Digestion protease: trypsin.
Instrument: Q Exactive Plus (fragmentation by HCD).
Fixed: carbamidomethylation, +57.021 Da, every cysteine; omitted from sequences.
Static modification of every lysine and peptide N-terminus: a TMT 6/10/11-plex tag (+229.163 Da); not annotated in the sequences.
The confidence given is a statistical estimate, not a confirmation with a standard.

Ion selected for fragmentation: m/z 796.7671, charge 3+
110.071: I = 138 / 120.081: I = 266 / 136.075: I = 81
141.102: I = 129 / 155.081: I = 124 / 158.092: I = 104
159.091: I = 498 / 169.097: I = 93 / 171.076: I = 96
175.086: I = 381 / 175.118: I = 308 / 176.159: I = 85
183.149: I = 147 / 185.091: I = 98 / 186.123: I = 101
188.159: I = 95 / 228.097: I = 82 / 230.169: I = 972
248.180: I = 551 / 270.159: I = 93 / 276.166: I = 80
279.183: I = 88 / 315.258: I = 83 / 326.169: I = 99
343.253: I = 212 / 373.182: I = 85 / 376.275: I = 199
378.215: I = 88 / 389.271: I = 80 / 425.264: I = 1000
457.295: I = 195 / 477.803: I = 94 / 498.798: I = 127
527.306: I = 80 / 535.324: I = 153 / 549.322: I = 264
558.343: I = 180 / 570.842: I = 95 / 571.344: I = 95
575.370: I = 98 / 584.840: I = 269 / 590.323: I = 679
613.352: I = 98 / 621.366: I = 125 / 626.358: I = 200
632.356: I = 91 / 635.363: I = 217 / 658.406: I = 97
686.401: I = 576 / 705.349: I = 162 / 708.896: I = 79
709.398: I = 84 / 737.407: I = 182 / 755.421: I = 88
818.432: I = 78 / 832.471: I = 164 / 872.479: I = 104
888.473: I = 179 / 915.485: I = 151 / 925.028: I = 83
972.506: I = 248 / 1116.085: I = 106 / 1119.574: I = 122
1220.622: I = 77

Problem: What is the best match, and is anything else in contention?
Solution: FKDFTATFGPLDSLNTR
Conf.: 99%

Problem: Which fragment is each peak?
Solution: 120.081 is Imm-F; 158.092 is y1-NH3; 175.118 is y1; 230.169 is intact tag; 276.166 is y2; 326.169 is internal-PLD; 373.182 is y3-NH3; 425.264 is b3++; 498.798 is b4++; 549.322 is b5++; 584.840 is b6++; 590.323 is y5; 626.358 is b7-H2O++; 635.363 is b7++; 705.349 is y6; 708.896 is b8++; 709.398 is b8++ isotope; 737.407 is b9++; 818.432 is y7; 915.485 is y8; 972.506 is y9; 1119.574 is y10; 1220.622 is y11

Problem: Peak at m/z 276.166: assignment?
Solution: The peak at m/z 276.166 is the ion y2, which here means the last 2 residues (TR), charge 1+.

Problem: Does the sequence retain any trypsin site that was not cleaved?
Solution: 1, after K2.